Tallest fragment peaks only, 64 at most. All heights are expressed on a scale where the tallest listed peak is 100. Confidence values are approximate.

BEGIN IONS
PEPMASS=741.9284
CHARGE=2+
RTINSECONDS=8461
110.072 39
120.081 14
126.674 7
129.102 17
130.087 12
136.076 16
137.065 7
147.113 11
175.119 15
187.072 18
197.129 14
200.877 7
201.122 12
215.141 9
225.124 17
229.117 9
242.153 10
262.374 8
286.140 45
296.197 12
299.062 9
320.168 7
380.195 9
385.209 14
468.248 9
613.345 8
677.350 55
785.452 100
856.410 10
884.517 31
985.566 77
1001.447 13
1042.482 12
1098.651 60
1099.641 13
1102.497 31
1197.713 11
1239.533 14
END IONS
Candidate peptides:
  EGVVITVPAIISER - almost certain, 99%
Chemical formula: C66H115N17O21; Precursor error: -2.1 ppm; Bonds covered: 7 of 13; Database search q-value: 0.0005; Protein match: Synaptosomal-associated protein 47 (Snap47, Q8R570); Taxon: Mus musculus; Observed mass: 1481.842 Da
Peak annotations: y7 at 785.452, y9 at 985.566, y10 at 1098.651, b3 at 286.140, y8 at 884.517, b2 at 187.072, y1 at 175.119, int(VP) at 197.129, b4 at 385.209, int(TV) at 201.122, y11 at 1197.713, int(IT) at 215.141

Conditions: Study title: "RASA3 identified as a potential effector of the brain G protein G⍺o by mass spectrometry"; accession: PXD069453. The material is from Mus musculus. Sample details: material: whole brain lysate immunoprecipitate; treatment: anti-Gαo IP, GTPγS; dose: 100 µM nucleotide; extract: gel plug in-gel tryptic digest. The protein sample was treated with trypsin for digestion. Setup: Q Exactive Plus, HCD.